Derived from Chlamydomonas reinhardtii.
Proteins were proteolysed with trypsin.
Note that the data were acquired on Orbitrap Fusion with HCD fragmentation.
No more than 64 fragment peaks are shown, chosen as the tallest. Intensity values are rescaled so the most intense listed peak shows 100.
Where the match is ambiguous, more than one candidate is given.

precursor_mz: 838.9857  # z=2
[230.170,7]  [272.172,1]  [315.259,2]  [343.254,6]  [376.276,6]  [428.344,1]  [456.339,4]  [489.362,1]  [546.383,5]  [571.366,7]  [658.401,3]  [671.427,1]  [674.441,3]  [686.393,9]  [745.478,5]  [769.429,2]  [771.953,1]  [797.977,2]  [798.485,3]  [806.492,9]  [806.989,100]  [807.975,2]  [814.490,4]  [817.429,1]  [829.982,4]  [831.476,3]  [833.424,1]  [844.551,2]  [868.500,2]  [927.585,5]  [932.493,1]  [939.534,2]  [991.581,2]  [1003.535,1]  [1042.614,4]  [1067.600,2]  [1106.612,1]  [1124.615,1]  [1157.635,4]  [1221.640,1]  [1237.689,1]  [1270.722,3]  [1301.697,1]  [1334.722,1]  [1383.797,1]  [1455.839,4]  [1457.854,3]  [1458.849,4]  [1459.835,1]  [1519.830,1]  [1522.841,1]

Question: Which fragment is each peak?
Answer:
376.276,y1+ +K[TMT6plex]
489.362,y2+ +L
546.383,y3+ +G
674.441,y4+ +Q
745.478,y5+ +A
844.551,y6+ +V
991.581,y7+ +M[Oxidation]
1106.612,y8+ +D
1221.640,y9+ +D
1334.722,y10+ +I
343.254,b1+ +[TMT6plex]-L
456.339,b2+ +I
571.366,b3+ +D
686.393,b4+ +D
833.424,b5+ +M[Oxidation]
932.493,b6+ +V
1003.535,b7+ +A
1301.697,b10+ +QGL
927.585,y7-CH4SO+
1042.614,y8-CH4SO+
1157.635,y9-CH4SO+
1270.722,y10-CH4SO+
769.429,b5-CH4SO+
868.500,b6-CH4SO+
939.534,b7-CH4SO+
1067.600,b8-CH4SO+
1124.615,b9-CH4SO+
315.259,a1+
428.344,a2+
658.401,a4+
806.989,parent-CH4SO++
829.982,parent-H2O++
230.170,cleaved tag

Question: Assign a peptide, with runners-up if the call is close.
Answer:
- [TMT6plex]-LIDDM[Oxidation]VAQGLK[TMT6plex] (0.99)